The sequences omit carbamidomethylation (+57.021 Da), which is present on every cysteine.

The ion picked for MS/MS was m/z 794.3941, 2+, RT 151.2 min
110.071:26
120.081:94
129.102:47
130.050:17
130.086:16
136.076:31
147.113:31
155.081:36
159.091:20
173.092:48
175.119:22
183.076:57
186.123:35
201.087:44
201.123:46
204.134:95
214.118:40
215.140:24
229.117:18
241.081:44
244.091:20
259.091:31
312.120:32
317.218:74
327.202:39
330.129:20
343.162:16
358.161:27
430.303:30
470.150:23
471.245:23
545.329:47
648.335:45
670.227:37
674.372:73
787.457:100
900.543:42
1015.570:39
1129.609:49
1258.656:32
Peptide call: EAEENDLLEDILGK
Reliability: 99%
Alternatives: nothing close
PTMs: none
Formula: C67H110N16O28
Error: +3.8 ppm
Explained intensity: 74%
Marked peaks:
mz,ion
129.102,y1-H2O
130.086,y1-NH3
147.113,y1
173.092,a2
183.076,b2-H2O
186.123,y2-H2O
201.087,b2
201.123,DL-CO internal
204.134,y2
229.117,DL internal
241.081,EE-H2O internal
244.091,EN internal
259.091,EE internal
312.120,b3-H2O
317.218,y3
330.129,b3
343.162,NDL internal
358.161,LED internal
430.303,y4
471.245,DLLE internal
545.329,y5
670.227,b6-H2O
674.372,y6
787.457,y7
900.543,y8
1015.570,y9
1129.609,y10
1258.656,y11

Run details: Sampled organism(s): Mus musculus. Sample details: genotype: wild type. Protease for the digest: trypsin. Instrument: Q Exactive Plus; fragmentation: HCD.